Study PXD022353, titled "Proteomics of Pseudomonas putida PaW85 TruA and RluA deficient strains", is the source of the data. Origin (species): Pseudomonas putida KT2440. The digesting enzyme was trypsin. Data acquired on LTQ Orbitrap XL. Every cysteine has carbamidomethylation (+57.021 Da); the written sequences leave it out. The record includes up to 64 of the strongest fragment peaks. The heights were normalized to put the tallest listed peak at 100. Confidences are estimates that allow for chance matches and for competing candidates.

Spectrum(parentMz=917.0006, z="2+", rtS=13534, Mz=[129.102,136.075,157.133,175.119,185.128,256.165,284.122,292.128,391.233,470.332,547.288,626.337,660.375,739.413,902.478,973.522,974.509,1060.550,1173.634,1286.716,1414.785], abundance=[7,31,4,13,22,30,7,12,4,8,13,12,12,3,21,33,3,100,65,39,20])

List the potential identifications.
1) LAAYQLLSAYINHSIR: 99%

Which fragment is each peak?
1060.550 is y9 | 1173.634 is y10 | 1286.716 is y11 | 973.522 is y8 | 136.075 is imm. Y | 256.165 is b3 | 185.128 is b2 | 902.478 is y7 | 1414.785 is y12 | 175.119 is y1 | 547.288 is b5 | 292.128 is int. YQ | 626.337 is y5 | 660.375 is b6 | 157.133 is a2 | 739.413 is y6

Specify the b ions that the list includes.
b2, b3, b5 and b6.

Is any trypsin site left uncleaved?
No.